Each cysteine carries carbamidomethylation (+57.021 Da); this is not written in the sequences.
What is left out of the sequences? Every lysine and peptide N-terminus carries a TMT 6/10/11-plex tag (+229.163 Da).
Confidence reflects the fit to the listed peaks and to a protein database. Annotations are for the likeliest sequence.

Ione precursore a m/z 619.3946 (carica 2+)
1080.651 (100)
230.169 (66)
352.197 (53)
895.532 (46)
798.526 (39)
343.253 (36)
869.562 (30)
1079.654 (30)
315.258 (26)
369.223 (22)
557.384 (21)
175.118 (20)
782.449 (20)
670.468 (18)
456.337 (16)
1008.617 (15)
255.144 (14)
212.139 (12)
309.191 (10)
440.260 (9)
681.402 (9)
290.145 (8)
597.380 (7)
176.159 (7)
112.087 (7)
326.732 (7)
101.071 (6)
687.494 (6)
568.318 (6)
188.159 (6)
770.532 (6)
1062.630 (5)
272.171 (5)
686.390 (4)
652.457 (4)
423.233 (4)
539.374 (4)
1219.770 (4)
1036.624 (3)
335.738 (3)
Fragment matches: 230.169 [cleaved tag], 352.197 [y3-NH3], 895.532 [y8], 798.526 [b5], 343.253 [b1], 869.562 [b6], 315.258 [a1], 369.223 [y3], 557.384 [b3], 175.118 [y1], 782.449 [y7], 670.468 [b4], 456.337 [b2], 255.144 [y2-NH3], 440.260 [y4], 681.402 [y6], 112.087 [immonium R-NH3], 101.071 [immonium Q], 568.318 [y5], 770.532 [a5], 272.171 [y2], 652.457 [b4-H2O], 423.233 [y4-NH3], 539.374 [b3-H2O]
Interpretation: ILTLQAPPR
Posterior probability: 99%
Mods: only the fixed ones | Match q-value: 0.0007 | Protein match: Uncharacterized protein (NEMVEDRAFT_v1g234118, A7RKI8) | Protein positions: 110-118 | Precursor neutral mass: 1236.775 Da | Order taken from the database: none

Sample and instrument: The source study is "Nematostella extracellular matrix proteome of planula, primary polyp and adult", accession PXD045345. Organism of origin: Nematostella vectensis. The sample: material: decellularized mesoglea (extracellular matrix). The proteins were cleaved with trypsin. MS/MS acquired on Q Exactive.